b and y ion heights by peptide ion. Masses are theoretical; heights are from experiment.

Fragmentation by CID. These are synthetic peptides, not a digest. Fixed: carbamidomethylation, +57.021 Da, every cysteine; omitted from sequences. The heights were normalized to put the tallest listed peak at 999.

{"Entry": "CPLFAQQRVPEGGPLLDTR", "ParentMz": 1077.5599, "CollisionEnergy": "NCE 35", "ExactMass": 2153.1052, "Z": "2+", "peak_list": [[371.175,41,"b3"],[391.194,27,"y3"],[518.243,27,"b4"],[589.280,14,"b5"],[663.835,27,"b11(2+)"],[714.414,68,"y6"],[717.339,14,"b6"],[719.394,27,"y13(2+)"],[771.436,27,"y7"],[783.423,27,"y14(2+)"],[818.942,27,"y15(2+)"],[825.925,14,"b15(2+)"],[828.457,506,"y8"],[845.397,14,"b7"],[882.467,14,"b16(2+)"],[892.476,41,"y16(2+)"],[949.018,137,"y17(2+)"],[990.504,27,"b18(2+)"],[1001.499,178,"b8"],[1054.553,383,"y10"],[1100.567,150,"b9"],[1153.621,96,"y11"],[1309.722,68,"y12"],[1326.662,410,"b11"],[1383.684,41,"b12"],[1440.705,41,"b13"],[1636.877,27,"y15"],[1763.926,41,"b16"],[1878.953,999,"b17"],[1980.001,27,"b18"]]}

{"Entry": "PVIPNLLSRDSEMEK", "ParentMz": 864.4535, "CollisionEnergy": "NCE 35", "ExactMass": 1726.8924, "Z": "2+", "peak_list": [[276.155,36,"y2"],[310.213,89,"b3"],[407.265,107,"b4"],[491.219,54,"y8(2+)"],[495.808,18,"b9(2+)"],[521.308,36,"b5"],[536.238,36,"y4"],[547.761,36,"y9(2+)"],[553.322,18,"b10(2+)"],[604.303,36,"y10(2+)"],[623.271,285,"y5"],[634.392,54,"b6"],[661.324,54,"y11(2+)"],[709.851,999,"y12(2+)"],[726.879,54,"b13(2+)"],[738.297,54,"y6"],[747.476,36,"b7"],[766.393,553,"y13(2+)"],[791.401,196,"b14(2+)"],[815.927,89,"y14(2+)"],[834.508,125,"b8"],[894.399,54,"y7"],[981.431,107,"y8"],[990.609,71,"b9"],[1094.515,107,"y9"],[1105.636,250,"b10"],[1192.668,36,"b11"],[1207.599,36,"y10"],[1321.711,143,"b12"],[1418.694,553,"y12"],[1452.752,107,"b13"],[1581.794,89,"b14"]]}

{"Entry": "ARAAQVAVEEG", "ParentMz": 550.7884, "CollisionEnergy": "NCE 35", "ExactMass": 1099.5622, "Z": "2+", "peak_list": [[205.082,50,"y2"],[228.146,10,"b2"],[334.124,150,"y3"],[334.696,40,"b7(2+)"],[370.220,10,"b4"],[384.230,50,"b8(2+)"],[433.193,110,"y4"],[448.751,210,"b9(2+)"],[498.278,40,"b5"],[504.230,130,"y5"],[513.272,999,"b10(2+)"],[515.270,30,"y10(2+)"],[597.347,150,"b6"],[603.298,30,"y6"],[668.384,180,"b7"],[767.452,579,"b8"],[896.495,250,"b9"]]}

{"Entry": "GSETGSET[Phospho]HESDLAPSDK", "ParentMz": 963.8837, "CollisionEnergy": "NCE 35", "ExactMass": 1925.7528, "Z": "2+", "peak_list": [[349.172,40,"y3"],[446.225,999,"y4"],[517.262,250,"y5"],[519.205,10,"b6"],[549.757,20,"y10(2+)"],[591.701,30,"b11(2+)"],[630.346,330,"y6"],[640.264,20,"y11(2+)"],[648.247,20,"b7"],[741.275,20,"b14(2+)"],[745.373,90,"y7"],[748.301,20,"y13(2+)"],[776.812,50,"y14(2+)"],[827.336,220,"y15(2+)"],[829.261,10,"b8"],[832.405,160,"y8"],[833.317,70,"b16(2+)"],[890.831,10,"b17(2+)"],[891.857,50,"y16(2+)"],[1095.363,80,"b10"],[1098.506,140,"y10"],[1182.395,100,"b11"],[1279.520,120,"y11"],[1297.422,210,"b12"],[1408.563,10,"y12"],[1410.506,220,"b13"],[1481.543,679,"b14"],[1552.616,10,"y14"],[1665.628,20,"b16"],[1780.655,50,"b17"]]}

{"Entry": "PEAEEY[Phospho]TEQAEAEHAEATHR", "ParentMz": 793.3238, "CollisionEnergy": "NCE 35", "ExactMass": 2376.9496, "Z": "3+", "peak_list": [[227.103,30,"b2"],[298.140,100,"b3"],[312.178,40,"y2"],[411.204,80,"y7(2+)"],[413.226,50,"y3"],[427.182,120,"b4"],[475.726,20,"y8(2+)"],[484.263,120,"y4"],[511.244,100,"y9(2+)"],[556.225,60,"b5"],[575.765,70,"y10(2+)"],[611.284,120,"y11(2+)"],[613.305,140,"y5"],[675.313,70,"y12(2+)"],[684.342,250,"y6"],[739.835,70,"y13(2+)"],[799.255,30,"b6"],[821.401,180,"y7"],[847.815,130,"b14(2+)"],[883.333,80,"b15(2+)"],[900.302,20,"b7"],[911.873,330,"y15(2+)"],[947.854,80,"b16(2+)"],[950.444,110,"y8"],[976.395,250,"y16(2+)"],[983.373,100,"b17(2+)"],[1021.481,120,"y9"],[1029.345,50,"b8"],[1033.897,20,"b18(2+)"],[1040.916,130,"y17(2+)"],[1076.434,999,"y18(2+)"],[1102.426,80,"b19(2+)"],[1140.956,70,"y19(2+)"],[1150.524,50,"y10"],[1157.403,40,"b9"],[1221.561,40,"y11"],[1228.441,20,"b10"],[1357.483,30,"b11"],[1428.520,20,"b12"],[1557.563,20,"b13"]]}

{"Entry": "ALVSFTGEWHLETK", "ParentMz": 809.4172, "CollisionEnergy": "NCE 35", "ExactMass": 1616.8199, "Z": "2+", "peak_list": [[248.160,125,"y2"],[284.197,83,"b3"],[371.229,62,"b4"],[377.203,62,"y3"],[490.287,333,"y4"],[500.248,83,"y8(2+)"],[518.297,83,"b5"],[550.772,104,"y9(2+)"],[564.777,42,"b10(2+)"],[619.345,125,"b6"],[621.319,42,"b11(2+)"],[624.306,125,"y10(2+)"],[627.346,312,"y5"],[667.822,770,"y11(2+)"],[676.366,21,"b7"],[685.841,83,"b12(2+)"],[717.357,999,"y12(2+)"],[736.364,62,"b13(2+)"],[773.899,187,"y13(2+)"],[813.425,83,"y6"],[942.468,208,"y7"],[991.488,83,"b9"],[999.489,749,"y8"],[1100.537,853,"y9"],[1128.547,312,"b10"],[1241.631,250,"b11"],[1247.605,312,"y10"],[1334.638,437,"y11"],[1370.674,333,"b12"],[1433.706,62,"y12"],[1471.722,146,"b13"]]}